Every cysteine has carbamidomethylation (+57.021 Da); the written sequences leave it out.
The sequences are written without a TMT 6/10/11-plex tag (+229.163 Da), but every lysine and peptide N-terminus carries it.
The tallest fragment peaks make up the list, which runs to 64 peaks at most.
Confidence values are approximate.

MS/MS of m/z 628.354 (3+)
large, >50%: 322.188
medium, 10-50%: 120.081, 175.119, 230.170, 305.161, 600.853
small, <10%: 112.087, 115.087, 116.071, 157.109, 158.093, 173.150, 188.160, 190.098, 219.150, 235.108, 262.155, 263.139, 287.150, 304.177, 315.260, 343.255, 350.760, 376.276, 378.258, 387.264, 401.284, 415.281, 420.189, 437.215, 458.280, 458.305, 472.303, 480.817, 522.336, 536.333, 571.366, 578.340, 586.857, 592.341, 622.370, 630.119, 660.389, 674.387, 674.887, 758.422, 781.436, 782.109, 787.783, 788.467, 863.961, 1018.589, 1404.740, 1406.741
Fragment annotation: 175.119 y1; 322.188 y2; 437.215 y3; 343.255 b1; 350.760 b2^2; 415.281 b3^2; 472.303 b4^2; 536.333 b5^2; 600.853 b6^2; 674.387 b7^2; 781.436 b9^2; 157.109 y1-H2O; 158.093 y1-NH3; 304.177 y2-H2O; 305.161 y2-NH3; 420.189 y3-NH3; 592.341 b6-NH3^2; 315.260 a1; 112.087 Imm-R-NH3; 120.081 Imm-F; 230.170 tag ion; 674.887 b7^2 M+1
Suggested sequence: LKENQEFVN[+0.9840]FR
Certainty: 99%
Chemical formula: C80[13C]8H137N19[15N]2O24
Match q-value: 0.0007
Protein match: Protein NipSnap homolog 2 (Nipsnap2, O55126)
Position in protein: 139-149
Organism: Mus musculus
Order not fixed by the main ion series: none

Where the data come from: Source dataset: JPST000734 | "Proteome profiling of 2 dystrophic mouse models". Organism of origin: Mus musculus. Experimental condition: strain: C57BL/6 background; material: tibialis anterior muscle; health: mixed: healthy and Duchenne muscular dystrophy models; time: 16 weeks of age; multiplexed genotypes: wild type, mdx, mdx52 (3 mice each); fraction: IEF fraction 55. Digestion protease: trypsin. Instrument and fragmentation method: Q Exactive, HCD.